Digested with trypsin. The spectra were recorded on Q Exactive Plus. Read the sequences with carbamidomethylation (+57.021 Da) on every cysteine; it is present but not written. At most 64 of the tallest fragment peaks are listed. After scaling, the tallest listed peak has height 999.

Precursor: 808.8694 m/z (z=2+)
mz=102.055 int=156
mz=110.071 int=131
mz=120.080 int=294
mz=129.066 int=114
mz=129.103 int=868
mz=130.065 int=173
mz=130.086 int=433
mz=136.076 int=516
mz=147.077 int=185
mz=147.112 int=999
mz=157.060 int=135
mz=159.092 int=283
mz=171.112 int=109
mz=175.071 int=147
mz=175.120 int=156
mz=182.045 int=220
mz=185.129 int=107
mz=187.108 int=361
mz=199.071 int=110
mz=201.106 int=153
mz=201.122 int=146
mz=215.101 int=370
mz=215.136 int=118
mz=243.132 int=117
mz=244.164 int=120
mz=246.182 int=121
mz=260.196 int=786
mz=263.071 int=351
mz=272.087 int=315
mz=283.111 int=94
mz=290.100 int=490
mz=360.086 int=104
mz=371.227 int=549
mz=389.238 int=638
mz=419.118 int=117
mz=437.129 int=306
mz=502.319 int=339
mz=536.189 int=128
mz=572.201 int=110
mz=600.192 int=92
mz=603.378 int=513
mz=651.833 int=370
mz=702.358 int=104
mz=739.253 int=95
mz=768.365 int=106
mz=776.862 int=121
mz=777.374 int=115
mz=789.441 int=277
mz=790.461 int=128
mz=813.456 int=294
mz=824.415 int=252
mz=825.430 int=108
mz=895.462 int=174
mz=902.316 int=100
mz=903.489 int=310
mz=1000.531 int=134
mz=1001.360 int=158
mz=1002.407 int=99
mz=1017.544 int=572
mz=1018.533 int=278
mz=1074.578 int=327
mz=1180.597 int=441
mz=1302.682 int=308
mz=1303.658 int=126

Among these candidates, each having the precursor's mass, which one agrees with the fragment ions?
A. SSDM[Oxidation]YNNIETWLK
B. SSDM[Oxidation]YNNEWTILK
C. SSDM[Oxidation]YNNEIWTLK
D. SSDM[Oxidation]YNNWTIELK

Pick D, SSDM[Oxidation]YNNWTIELK. Ion matches (b and y): 10 for A, 10 for B, 10 for C and 13 for D.

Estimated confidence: almost certain, 99%
Identified fragments: 102.06: Imm-E | 129.10: y1-H2O | 130.09: y1-NH3 | 136.08: Imm-Y | 147.08: a2 | 147.11: y1 | 157.06: b2-H2O | 159.09: Imm-W | 175.07: b2 | 215.14: internal TI | 243.13: internal IE | 260.20: y2 | 263.07: internal DM[Oxidation] | 272.09: b3-H2O | 290.10: b3 | 371.23: y3-H2O | 389.24: y3 | 419.12: b4-H2O | 437.13: b4 | 502.32: y4 | 572.20: a5 | 600.19: b5 | 603.38: y5 | 776.86: prec-CH4SO++ | 789.44: y6 | 903.49: y7 | 1017.54: y8 | 1180.60: y9